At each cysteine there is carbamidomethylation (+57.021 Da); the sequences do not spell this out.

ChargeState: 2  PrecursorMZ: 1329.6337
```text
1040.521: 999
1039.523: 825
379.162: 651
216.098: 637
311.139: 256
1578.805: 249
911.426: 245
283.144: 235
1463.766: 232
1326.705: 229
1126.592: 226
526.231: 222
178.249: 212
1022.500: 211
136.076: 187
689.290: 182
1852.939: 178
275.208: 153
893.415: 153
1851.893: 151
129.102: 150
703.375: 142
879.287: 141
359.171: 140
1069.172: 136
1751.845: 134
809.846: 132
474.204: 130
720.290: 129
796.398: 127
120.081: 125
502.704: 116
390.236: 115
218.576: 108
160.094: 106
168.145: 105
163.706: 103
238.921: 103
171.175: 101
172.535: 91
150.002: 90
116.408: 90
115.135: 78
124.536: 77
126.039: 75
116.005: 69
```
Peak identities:
703.375 y7
1126.592 y10
1326.705 y12
1463.766 y13
1578.805 y14
216.098 b3
120.081 imm F
136.076 imm Y
Candidates, best first:
1. TGGGWNAYTTADHTVYFLTGIAAN(+0.98)R [65%]
Observed mass: 2657.253 Da

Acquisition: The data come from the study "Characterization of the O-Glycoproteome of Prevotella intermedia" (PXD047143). Species sampled: Prevotella intermedia ATCC 25611 = DSM 20706. Experimental condition: strain: ATCC 25611. Protease used: trypsin. Spectra from Orbitrap Fusion Lumos.